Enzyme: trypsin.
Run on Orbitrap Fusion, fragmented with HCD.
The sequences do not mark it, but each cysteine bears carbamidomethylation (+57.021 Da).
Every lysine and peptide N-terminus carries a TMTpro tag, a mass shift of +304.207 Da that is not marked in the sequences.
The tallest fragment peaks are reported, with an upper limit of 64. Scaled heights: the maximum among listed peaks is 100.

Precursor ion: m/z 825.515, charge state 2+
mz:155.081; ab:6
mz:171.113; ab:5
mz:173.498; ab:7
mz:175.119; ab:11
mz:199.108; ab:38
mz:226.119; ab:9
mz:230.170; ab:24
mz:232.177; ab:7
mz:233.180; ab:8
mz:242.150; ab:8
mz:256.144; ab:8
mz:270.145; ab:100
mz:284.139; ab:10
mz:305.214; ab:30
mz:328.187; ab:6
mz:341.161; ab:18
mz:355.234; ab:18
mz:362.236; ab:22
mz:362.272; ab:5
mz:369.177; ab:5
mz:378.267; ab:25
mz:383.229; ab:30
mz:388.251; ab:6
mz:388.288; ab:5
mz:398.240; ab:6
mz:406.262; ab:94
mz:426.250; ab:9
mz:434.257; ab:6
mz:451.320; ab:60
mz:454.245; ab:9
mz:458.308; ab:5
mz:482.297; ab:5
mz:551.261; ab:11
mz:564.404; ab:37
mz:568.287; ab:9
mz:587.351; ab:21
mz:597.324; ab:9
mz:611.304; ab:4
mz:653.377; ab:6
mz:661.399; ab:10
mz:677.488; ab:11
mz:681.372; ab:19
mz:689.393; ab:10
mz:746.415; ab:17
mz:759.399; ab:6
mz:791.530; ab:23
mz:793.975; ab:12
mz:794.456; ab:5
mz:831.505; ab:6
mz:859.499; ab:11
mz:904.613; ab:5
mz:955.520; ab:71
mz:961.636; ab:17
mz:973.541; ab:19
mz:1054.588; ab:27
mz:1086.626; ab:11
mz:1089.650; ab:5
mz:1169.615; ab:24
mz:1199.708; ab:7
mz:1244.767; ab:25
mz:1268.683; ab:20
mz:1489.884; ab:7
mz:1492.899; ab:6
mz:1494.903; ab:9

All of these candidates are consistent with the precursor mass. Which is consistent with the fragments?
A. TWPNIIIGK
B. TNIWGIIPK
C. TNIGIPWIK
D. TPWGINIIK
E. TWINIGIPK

The answer is D.

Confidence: 0.99
Fragment assignments:
mz,ion
451.32,y1
564.40,y2
677.49,y3
791.53,y4
904.61,y5
961.64,y6
1244.77,y8
406.26,b1
689.39,b3
746.42,b4
859.50,b5
973.54,b6
1086.63,b7
1199.71,b8
378.27,a1
661.40,a3
831.51,a5
171.11,internal-GI
256.14,internal-PW-CO
284.14,internal-PW
341.16,internal-PWG
398.24,internal-GINI
454.25,internal-PWGI
568.29,internal-PWGIN
681.37,internal-PWGINI
305.21,whole tag